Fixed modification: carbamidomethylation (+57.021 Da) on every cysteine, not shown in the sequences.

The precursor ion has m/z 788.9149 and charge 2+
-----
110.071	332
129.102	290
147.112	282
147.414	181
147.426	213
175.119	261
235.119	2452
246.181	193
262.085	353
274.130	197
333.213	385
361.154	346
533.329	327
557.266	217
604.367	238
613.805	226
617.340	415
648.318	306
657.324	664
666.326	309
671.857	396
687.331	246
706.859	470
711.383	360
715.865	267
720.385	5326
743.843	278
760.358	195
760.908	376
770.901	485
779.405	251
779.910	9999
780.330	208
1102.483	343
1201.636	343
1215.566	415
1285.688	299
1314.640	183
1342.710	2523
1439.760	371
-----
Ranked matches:
  HPGTSGHLWASLSVK [confident]
PTMs: none; Chemical formula: C71H109N21O20; Monoisotopic mass: 1575.8158 Da; Cleavages seen: 8 of 14; Precursor neutral mass: 1575.815 Da; Stretches of unproven order: T4-W9, S11-L12
Marked peaks:
* 779.910 = prec-H2O 2+
* 720.385 = y14 2+
* 1342.710 = y13
* 235.119 = b2
* 657.324 = b13-H2O 2+
* 706.859 = b14-H2O 2+
* 671.857 = y13 2+
* 333.213 = y3
* 1439.760 = y14
* 711.383 = y14-H2O 2+
* 110.071 = immonium H
* 533.329 = y5
* 666.326 = b13 2+
* 1285.688 = y12
* 129.102 = y1-H2O
* 147.112 = y1
* 715.865 = b14 2+
* 604.367 = y6
* 613.805 = b12-H2O 2+
* 557.266 = b11-H2O 2+
* 274.130 = b3-H2O
* 246.181 = y2

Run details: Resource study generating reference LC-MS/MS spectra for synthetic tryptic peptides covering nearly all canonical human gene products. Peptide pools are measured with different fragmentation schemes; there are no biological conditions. Recorded for this sample: run type: standard. Frag. method: HCD. Source: synthetic peptides.